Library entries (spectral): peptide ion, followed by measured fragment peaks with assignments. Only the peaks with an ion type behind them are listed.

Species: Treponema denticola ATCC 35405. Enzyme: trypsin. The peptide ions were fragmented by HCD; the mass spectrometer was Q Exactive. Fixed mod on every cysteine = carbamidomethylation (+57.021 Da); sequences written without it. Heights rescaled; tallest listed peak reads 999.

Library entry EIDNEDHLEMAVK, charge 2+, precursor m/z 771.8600
<pre>
1300.59 130 (y11)
1297.53 98 (b11)
1226.50 117 (b10)
1208.49 139 (b10-H2O)
1095.46 212 (b9)
1077.45 252 (b9-H2O)
966.42 107 (b8)
948.41 95 (b8-H2O)
942.47 112 (y8)
853.33 357 (b7)
836.31 127 (b7-NH3)
835.32 190 (b7-H2O)
827.45 154 (y7)
690.38 134 (y6)
577.30 149 (y5)
495.22 94 (internal EDHL)
448.26 140 (y4)
340.15 111 (b3-H2O)
317.22 148 (y3)
251.15 98 (internal HL)
246.18 287 (y2)
243.13 92 (b2)
230.08 120 (internal DN)
225.12 140 (b2-H2O)
215.14 999 (a2)
147.11 843 (y1)
130.09 602 (y1-NH3)
129.10 611 (y1-H2O)
</pre>
Chance of being right: 0.99

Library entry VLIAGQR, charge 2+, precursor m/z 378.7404
<pre>
657.40 188 (y6)
544.32 999 (y5)
527.30 70 (y5-NH3)
431.24 760 (y4)
414.21 125 (y4-NH3)
360.20 241 (y3)
343.17 117 (y3-NH3)
286.15 93 (y2-NH3)
257.13 80 (internal AGQ)
213.16 330 (b2)
186.09 135 (internal GQ)
185.16 835 (a2)
185.13 104 (internal IA)
175.12 549 (y1)
158.09 161 (y1-NH3)
157.13 103 (internal IA-CO)
</pre>
Chance of being right: 0.98

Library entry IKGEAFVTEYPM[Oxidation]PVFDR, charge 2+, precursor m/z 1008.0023
<pre>
1709.82 610 (y15-CH4SO)
1523.76 449 (y13-CH4SO)
1452.72 561 (y12-CH4SO)
1369.64 134 (y11)
1305.65 711 (y11-CH4SO)
1270.57 204 (y10)
1206.58 999 (y10-CH4SO)
1169.53 113 (y9)
1105.53 316 (y9-CH4SO)
1040.49 143 (y8)
976.49 629 (y8-CH4SO)
877.43 261 (y7)
813.43 583 (y7-CH4SO)
646.36 108 (b6)
633.34 258 (y5)
618.36 125 (a6)
242.19 150 (b2)
175.12 645 (y1)
136.08 132 (imm. Y)
120.08 224 (imm. F)
</pre>
Chance of being right: 0.98

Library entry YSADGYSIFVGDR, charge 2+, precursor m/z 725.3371
<pre>
1286.60 94 (y12)
1199.57 150 (y11)
1128.53 159 (y10)
1013.51 337 (y9)
956.49 94 (y8)
793.42 350 (y7)
706.39 114 (y6)
593.31 230 (y5)
446.24 96 (y4)
348.19 53 (internal SIF)
347.17 128 (y3)
330.14 70 (y3-NH3)
304.13 65 (b3-H2O)
251.10 147 (b2)
244.09 49 (internal ADG)
233.09 285 (b2-H2O)
223.11 321 (a2)
201.12 103 (internal SI)
187.07 45 (internal AD)
175.12 353 (y1)
173.13 66 (internal SI-CO)
159.08 59 (internal SA)
158.09 52 (y1-NH3)
136.08 999 (imm. Y)
131.08 56 (internal SA-CO)
120.08 245 (imm. F)
</pre>
Chance of being right: 0.99